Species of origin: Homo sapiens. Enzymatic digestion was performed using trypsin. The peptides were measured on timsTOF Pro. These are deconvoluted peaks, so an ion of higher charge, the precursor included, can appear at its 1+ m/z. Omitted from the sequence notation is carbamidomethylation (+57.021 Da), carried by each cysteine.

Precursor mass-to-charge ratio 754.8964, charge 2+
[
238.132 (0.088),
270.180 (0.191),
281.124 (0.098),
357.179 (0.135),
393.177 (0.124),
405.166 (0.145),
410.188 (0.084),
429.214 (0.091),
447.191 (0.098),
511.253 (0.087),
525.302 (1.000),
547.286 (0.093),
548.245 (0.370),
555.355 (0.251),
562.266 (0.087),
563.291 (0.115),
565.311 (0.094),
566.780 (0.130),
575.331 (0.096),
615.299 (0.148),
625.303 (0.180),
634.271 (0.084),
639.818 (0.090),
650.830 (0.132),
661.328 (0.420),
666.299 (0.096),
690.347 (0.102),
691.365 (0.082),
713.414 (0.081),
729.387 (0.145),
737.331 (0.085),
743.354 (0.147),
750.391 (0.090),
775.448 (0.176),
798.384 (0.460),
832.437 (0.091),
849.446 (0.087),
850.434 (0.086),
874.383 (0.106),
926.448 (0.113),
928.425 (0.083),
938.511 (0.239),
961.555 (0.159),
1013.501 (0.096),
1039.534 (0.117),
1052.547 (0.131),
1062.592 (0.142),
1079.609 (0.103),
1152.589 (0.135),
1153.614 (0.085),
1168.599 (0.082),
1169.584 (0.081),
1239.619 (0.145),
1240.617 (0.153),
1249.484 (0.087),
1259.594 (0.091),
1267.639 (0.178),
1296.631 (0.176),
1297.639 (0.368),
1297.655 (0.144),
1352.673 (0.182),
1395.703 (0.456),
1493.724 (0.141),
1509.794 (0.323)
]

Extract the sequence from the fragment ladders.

A precursor at m/z 754.8964 with charge 2+ means a neutral mass of 1507.778 Da.

y series, read from the C-terminus, starting from water plus a proton (19.018):
y 447.191: +428.173 = a gap of unknown composition
y 548.245: +101.054 = T
y 661.328: +113.083 = L/I
y 798.384: +137.056 = H
y 926.448: +128.064 = Q
y 1039.534: +113.086 = L/I
y 1239.619: +200.085 = a gap (could be A + E, in either order)
y 1296.631: +57.012 = G
y 1395.703: +99.072 = V
Going from the last y ion to the whole peptide (MH+): 113.08 = L/I

The b ions, taken from the N-terminus, build up from a proton (1.007):
b 270.180: +269.173 = a gap (could be L/I + R, in either order)
b 961.555: +691.375 = a gap of unknown composition
b 1062.592: +101.037 = T
Last b ion to whole peptide (MH+, less water): 428.18 = a gap of unknown composition

What the steps support is LVG<gap 200.085>LQHLT<gap 428.173>; they leave the rest open. L = Leu or Ile.

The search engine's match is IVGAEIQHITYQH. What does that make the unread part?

200.085 = AE (calculated 200.080)
428.173 = YQH (calculated 428.181)
Peptide mass: 1507.778 Da (calculated).

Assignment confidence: 99%
Ion assignments: 270.180 -> b3+; 357.179 -> VGAE internal; 393.177 -> TYQ internal; 447.191 -> y3+; 548.245 -> y4+; 639.818 -> y11-H2O++; 661.328 -> y5+; 798.384 -> y6+; 926.448 -> y7+; 961.555 -> b9+; 1039.534 -> y8+; 1062.592 -> b10+; 1239.619 -> y10+; 1240.617 -> y10+ isotope; 1296.631 -> y11+; 1395.703 -> y12+